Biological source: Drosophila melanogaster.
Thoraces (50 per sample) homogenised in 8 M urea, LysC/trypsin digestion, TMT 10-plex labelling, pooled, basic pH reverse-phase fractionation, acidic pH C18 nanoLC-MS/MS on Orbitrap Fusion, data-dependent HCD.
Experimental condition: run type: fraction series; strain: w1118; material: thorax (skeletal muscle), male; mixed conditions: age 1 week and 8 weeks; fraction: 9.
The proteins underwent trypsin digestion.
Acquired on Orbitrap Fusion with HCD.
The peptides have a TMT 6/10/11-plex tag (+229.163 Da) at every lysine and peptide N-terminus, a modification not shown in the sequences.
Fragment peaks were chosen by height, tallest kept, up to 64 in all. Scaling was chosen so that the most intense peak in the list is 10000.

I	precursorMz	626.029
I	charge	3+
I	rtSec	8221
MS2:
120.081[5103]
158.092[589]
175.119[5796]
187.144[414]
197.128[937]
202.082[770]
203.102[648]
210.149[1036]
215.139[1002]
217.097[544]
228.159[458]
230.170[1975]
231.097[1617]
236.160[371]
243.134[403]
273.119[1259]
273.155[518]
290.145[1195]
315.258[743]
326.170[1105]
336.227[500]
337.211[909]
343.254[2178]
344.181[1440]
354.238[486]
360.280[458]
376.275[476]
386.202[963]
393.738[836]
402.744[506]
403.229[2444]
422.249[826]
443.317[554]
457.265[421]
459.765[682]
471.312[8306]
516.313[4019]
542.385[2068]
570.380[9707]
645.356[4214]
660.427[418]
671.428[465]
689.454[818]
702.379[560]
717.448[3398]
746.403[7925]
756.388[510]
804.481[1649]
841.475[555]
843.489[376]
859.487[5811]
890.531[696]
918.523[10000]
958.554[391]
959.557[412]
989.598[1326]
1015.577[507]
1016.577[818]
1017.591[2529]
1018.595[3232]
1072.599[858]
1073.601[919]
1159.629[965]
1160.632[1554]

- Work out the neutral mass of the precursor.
  First m/z − 1.00728, then × 3: 1875.065 Da.

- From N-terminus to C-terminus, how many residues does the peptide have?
  Length: 15 residues.

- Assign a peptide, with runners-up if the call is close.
  LQVFSGGVLTEIIDR, probability 0.99

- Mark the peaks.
  y1 +R: 175.119
y2 +D: 290.145
y3 +I: 403.229
y4 +I: 516.313
y5 +E: 645.356
y6 +T: 746.403
y7 +L: 859.487
y8 +V: 958.554
y9 +G: 1015.577
y10 +G: 1072.599
y11 +S: 1159.629
b1 +L: 343.254
b2 +Q: 471.312
b3 +V: 570.380
b4 +F: 717.448
b5 +S: 804.481
b7 +GG: 918.523
b8 +V: 1017.591
y1-NH3: 158.092
y2-NH3: 273.119
y3-NH3: 386.202
y7-H2O: 841.475
b6-H2O: 843.489
a1: 315.258
a2: 443.317
a3: 542.385
a4: 689.454
a7: 890.531
a8: 989.598
LT-CO internal: 187.144
LT-H2O internal: 197.128
SGG internal: 202.082
TE-CO internal: 203.102
LT internal: 215.139
TE internal: 231.097
EI internal: 243.134
LTE-H2O internal: 326.170
LTE internal: 344.181
LTEI internal: 457.265
Imm-F: 120.081
cleaved tag: 230.170
y8 iso1: 959.557
b8 iso1: 1018.595
y10 iso1: 1073.601

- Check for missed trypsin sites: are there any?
  It has none.